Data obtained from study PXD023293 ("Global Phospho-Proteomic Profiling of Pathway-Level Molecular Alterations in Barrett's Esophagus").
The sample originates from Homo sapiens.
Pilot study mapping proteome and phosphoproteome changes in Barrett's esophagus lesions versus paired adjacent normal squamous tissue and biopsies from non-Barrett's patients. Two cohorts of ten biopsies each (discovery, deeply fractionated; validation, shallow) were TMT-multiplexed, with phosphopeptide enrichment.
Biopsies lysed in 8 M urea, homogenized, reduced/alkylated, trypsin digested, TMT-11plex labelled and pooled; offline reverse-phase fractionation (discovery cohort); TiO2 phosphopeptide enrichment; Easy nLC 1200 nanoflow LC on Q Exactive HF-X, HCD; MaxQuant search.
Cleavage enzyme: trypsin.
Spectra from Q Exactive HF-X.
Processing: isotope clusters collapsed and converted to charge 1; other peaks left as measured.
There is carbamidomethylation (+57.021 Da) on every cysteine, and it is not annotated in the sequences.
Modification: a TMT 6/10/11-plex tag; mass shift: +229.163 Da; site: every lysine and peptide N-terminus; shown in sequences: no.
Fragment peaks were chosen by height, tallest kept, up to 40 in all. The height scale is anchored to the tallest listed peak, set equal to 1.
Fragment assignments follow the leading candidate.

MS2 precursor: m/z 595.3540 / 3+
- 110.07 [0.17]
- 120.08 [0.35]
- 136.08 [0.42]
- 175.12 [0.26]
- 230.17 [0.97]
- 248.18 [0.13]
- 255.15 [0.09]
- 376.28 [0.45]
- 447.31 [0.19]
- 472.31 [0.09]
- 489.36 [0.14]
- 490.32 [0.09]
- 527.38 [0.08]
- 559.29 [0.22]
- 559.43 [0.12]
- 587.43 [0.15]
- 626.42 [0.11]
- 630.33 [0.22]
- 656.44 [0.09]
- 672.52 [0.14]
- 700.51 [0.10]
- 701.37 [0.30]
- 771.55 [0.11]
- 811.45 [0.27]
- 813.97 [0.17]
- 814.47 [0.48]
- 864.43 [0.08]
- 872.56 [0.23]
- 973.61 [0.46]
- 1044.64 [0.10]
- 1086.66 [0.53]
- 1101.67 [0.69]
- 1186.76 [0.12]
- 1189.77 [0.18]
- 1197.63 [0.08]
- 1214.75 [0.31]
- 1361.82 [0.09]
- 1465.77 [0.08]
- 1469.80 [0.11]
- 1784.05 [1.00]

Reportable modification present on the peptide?
No, there is none to report.

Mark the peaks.
175.12	y1 +R
811.45	y7
1197.63	y11
587.43	b1 +K
700.51	b2 +L
771.55	b3 +A
973.61	b5 +SD
1044.64	b6 +A
1101.67	b7 +G
1214.75	b8 +I
1361.82	b9 +F
559.43	a1
672.52	a2
1186.76	a8
1784.05	parent
120.08	immonium F
230.17	cleaved tag

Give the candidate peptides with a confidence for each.
KLASDAGIFFTR
Chance of being right: 0.99

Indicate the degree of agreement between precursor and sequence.
Expected m/z 595.3539; deviation +0.2 ppm.

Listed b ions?
b1, b2, b3, b5, b6, b7, b8 and b9.